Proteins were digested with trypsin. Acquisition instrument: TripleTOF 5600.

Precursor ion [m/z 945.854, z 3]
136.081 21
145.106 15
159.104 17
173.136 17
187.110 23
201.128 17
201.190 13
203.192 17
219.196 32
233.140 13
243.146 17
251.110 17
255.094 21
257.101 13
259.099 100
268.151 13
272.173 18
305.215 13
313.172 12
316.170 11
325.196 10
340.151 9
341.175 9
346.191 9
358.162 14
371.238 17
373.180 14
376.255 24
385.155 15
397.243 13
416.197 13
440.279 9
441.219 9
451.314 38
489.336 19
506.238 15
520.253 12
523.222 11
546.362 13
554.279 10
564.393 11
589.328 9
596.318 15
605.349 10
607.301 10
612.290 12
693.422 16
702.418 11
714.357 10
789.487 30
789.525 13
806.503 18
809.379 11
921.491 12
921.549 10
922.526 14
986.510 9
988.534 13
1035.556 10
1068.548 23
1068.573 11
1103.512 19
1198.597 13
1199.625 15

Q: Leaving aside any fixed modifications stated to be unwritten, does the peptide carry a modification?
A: Yes. Reportable: an iTRAQ 8-plex tag on the N-terminus, oxidation on M7 and an iTRAQ 8-plex tag on K20.

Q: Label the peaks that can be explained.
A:
ion	m/z
tag ion	305.215
b1	376.255
y1	451.314
b2	489.336
b3	546.362
b4	693.422
y4	789.525
b5	806.503
b6	921.549
b7	1068.573
b8	1199.625

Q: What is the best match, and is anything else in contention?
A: (itraq8)-AIGFIDM(ox)MIDYSIANAPLQK(itraq8) [0.90]; alternatively (itraq8)-AIGFIDMM(ox)IDYSIANAPLQK(itraq8) [0.10]
These differ only in where the modification sits.

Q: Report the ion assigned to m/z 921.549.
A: Peak m/z 921.549 -> b6: the first 6 residues (AIGFID), charge 1+.